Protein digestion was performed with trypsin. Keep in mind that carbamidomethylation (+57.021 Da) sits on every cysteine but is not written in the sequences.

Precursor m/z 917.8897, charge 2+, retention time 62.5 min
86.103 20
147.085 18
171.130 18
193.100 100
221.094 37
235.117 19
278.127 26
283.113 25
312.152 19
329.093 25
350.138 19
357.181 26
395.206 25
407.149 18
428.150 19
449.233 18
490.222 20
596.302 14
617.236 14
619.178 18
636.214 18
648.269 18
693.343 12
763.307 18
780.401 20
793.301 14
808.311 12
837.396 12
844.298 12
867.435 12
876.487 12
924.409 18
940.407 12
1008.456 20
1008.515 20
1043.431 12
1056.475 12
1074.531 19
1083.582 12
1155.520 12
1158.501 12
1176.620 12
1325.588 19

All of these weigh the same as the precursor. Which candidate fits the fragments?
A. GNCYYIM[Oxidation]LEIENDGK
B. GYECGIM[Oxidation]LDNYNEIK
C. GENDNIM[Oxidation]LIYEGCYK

The peptide is GYECGIM[Oxidation]LDNYNEIK (B). Count the b and y ions that match: 0 for A, 6 for B and 0 for C.

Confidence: 99%
Ion assignments: y6 at 780.401, y8 at 1008.515, y9 at 1155.520, b2 at 221.094, b3 at 350.138, b8 at 940.407, b7-CH4SO at 763.307, a2 at 193.100, NEI internal at 357.181